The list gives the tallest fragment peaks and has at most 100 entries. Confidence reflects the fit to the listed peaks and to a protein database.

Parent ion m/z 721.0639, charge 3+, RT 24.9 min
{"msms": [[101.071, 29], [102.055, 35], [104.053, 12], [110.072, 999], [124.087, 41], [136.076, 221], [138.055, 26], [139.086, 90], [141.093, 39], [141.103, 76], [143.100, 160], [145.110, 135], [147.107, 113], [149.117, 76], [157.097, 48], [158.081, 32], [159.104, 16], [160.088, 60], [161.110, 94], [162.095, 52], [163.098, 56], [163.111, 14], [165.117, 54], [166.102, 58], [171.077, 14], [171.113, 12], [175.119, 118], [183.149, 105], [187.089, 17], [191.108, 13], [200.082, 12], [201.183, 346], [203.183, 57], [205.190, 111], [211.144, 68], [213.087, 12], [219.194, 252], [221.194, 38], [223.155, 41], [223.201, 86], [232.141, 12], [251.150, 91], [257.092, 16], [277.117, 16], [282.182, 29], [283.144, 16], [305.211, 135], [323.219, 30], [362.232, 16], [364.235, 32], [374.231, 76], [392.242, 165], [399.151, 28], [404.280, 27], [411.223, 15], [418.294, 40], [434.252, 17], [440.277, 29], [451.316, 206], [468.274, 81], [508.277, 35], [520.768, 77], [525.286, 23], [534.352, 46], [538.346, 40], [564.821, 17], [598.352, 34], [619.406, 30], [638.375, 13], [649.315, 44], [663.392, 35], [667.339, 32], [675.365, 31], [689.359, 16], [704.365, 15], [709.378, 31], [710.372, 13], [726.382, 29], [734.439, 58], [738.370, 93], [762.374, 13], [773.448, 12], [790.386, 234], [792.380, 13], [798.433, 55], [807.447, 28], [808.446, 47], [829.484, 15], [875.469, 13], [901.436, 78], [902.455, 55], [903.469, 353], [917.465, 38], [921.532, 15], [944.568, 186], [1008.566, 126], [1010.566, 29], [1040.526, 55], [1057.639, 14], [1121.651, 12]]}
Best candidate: (+304.21)-SPADDLHLPIAEM(+15.99)K(+304.21)
How sure: 99%
Molecular formula: C81[13C]14H157N23[15N]2O29S | Monoisotopic mass: 2160.1710 Da | Protein: Microtubule-associated protein 1Ab (A0A3Q1EYE7) | Protein's organism: Acanthochromis polyacanthus | Measured neutral mass: 2160.170 Da | Order not fixed by the main ion series: P2-D4, P9-I10, A11-E12
Fragment annotation: 451.316 = y1 | 598.352 = y2 | 798.433 = y4 | 1008.566 = y6 | 1121.651 = y7 | 392.242 = b1 | 675.365 = b4 | 790.386 = b5 | 903.469 = b6 | 1040.526 = b7 | 520.768 = b7 2+ | 534.352 = y2-CH4SO | 663.392 = y3-CH4SO | 709.378 = y3-H2O | 710.372 = y3-NH3 | 944.568 = y6-CH4SO | 875.469 = a6 | 282.182 = internal PIA | 364.235 = internal LHL | 399.151 = internal PADD | 411.223 = internal PIAE | 102.055 = immonium E | 104.053 = immonium M | 110.072 = immonium H | 305.211 = tag ion

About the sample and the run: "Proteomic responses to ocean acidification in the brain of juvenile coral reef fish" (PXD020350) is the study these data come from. Organism of origin: Acanthochromis polyacanthus. Experimental condition: material: whole brain; time: juvenile, 5 weeks old; extract: protein, tryptic peptides, SCX fractionated; mixed channels: control and elevated CO2 (short-term, long-term, inter-generational) for sensitive and tolerant parental phenotypes. Digestion protease: trypsin. The spectra were recorded on Q Exactive HF.